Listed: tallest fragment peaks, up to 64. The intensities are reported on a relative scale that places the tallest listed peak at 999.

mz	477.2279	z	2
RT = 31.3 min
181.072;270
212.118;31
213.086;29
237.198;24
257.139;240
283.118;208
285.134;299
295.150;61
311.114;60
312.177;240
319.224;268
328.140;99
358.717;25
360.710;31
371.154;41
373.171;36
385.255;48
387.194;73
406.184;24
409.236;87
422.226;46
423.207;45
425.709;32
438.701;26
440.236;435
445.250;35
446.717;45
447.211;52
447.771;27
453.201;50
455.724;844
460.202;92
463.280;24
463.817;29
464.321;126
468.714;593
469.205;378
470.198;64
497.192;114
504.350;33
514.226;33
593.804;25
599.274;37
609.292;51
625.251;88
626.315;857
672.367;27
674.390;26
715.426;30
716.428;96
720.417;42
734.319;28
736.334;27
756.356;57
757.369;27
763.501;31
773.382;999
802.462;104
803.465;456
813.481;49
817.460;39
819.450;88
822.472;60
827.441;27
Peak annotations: 181.07: b1, 295.15: y2-NH3, 312.18: y2, 328.14: b2, 387.19: y5++, 422.23: y3-H2O, 423.21: y3-NH3, 440.24: y3, 468.71: prec-NH3++, 599.27: internal-FWQH, 609.29: y4-NH3, 625.25: b4-NH3, 626.32: y4, 756.36: y5-NH3, 773.38: y5
Peptide: [Carbamyl]-HFWQHR (probable, 95%)
Chemical formula: C44H56N16O9
Precursor mass error: -0.4 ppm
Share of listed intensity explained: 46%
Backbone bonds with an ion: 4 of 5
Organism: Homo sapiens
Observed mass: 952.441 Da
Residues the ladder does not order: H5-R6

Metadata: Organism(s): Homo sapiens. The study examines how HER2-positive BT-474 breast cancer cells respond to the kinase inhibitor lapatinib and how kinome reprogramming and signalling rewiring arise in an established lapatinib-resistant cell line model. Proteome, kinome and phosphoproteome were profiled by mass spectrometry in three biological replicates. Recorded for this sample: strain: BT-474; material: cultured breast cancer cells; extract: full proteome, hydrophilic strong anion exchange fractionation; fraction: 4. Proteins were subjected to digestion with trypsin. Dissociation method: HCD.